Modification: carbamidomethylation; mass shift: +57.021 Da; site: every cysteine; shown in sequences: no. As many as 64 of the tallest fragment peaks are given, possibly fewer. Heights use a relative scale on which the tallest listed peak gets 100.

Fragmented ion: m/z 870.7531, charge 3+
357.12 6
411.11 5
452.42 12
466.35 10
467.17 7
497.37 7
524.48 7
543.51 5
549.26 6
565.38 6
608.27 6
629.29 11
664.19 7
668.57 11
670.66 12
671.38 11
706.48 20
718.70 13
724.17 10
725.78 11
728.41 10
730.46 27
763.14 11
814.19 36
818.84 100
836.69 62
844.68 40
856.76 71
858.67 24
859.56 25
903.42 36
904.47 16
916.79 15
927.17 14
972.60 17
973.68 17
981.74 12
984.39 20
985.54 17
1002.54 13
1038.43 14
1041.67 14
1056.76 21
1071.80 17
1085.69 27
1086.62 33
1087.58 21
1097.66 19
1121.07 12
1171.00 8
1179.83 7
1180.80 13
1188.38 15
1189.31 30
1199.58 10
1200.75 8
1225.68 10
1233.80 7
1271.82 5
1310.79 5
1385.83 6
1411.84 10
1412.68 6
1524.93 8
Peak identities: 549.26 b9++, 629.29 y5, 706.48 b12++, 728.41 b6, 730.46 y6, 763.14 b13++, 814.19 y14++, 972.60 y8, 1086.62 y9, 1087.58 y9 M+1, 1097.66 b9, 1189.31 b20++, 1199.58 y10, 1200.75 y10 M+1, 1225.68 b10, 1385.83 y12, 1411.84 b12, 1412.68 b12 M+1, 1524.93 b13
Ranked matches:
1) [Carbamyl]-EFASHLQQLQDALNELTEEHSK	70%
2) something else	30%
Neutral mass: 2609.237 Da

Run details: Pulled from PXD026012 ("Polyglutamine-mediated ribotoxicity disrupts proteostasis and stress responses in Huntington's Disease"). The study's record names Homo sapiens and Mus musculus. Experimental condition: method: CID, ion trap MS/MS peak list (MaxQuant). The peptides result from digestion with trypsin. Expect fragment mass errors of up to 0.5 m/z.